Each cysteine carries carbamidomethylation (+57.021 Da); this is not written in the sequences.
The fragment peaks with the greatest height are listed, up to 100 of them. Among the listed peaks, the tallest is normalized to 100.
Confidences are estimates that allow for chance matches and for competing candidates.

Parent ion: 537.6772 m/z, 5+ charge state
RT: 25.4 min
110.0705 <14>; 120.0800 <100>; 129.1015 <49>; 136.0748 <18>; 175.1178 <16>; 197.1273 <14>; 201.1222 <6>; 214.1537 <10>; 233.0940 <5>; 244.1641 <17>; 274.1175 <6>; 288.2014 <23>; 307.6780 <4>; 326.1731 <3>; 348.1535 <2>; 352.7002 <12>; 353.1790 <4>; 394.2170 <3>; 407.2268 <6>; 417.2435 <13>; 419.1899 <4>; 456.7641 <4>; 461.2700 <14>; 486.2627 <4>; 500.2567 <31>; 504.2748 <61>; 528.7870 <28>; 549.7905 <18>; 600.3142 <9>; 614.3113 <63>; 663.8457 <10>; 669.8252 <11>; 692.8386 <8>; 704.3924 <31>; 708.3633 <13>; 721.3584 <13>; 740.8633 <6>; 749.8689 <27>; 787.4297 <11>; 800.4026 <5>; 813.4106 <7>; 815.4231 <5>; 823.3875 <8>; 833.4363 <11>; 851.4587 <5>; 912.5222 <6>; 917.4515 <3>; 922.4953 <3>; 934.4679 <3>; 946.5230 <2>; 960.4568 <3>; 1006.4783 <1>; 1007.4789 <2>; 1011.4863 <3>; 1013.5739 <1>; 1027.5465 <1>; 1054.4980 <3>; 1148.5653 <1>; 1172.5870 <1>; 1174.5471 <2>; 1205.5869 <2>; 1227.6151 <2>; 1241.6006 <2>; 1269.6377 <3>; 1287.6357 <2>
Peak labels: y4 (461.2700); y7 +GSV (704.3924); y7 2+ (352.7002); y8 +F (851.4587); y9 +A (922.4953); y11 +SY (1172.5870); y12 +P (1269.6377); y14 3+ +LK (504.2748); b9 (1011.4863); b10 +Y (1174.5471); b11 +L (1287.6357); b12 2+ +K (708.3633); b14 2+ +PS (800.4026); b16 2+ +YA (917.4515); y1-H2O (129.1015); y8-H2O (833.4363); b19-NH3 2+ (1054.4980); a2 (233.0940); int PSY (348.1535); int PSYA (419.1899); immonium H (110.0705); immonium F (120.0800); immonium Y (136.0748)
Peptide matches: {"MEKGEHSIVYLKPSYAFGSVGKEK": 0.90}
Mods: none
Molecular formula: C122H190N30O36S
Share of listed intensity explained: 47%
Bond coverage: 10 of 23
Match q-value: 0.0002
Protein: Peptidyl-prolyl cis-trans isomerase FKBP4 (FKBP4, Q02790)
Residues: 211-234
Precursor neutral mass: 2683.350 Da
Order taken from the database: M1-V9, G18-V20, G21-K24

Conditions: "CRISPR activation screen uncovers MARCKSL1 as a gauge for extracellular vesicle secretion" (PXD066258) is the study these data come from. The sample was taken from Homo sapiens. Protease: trypsin. Fragmentation = HCD.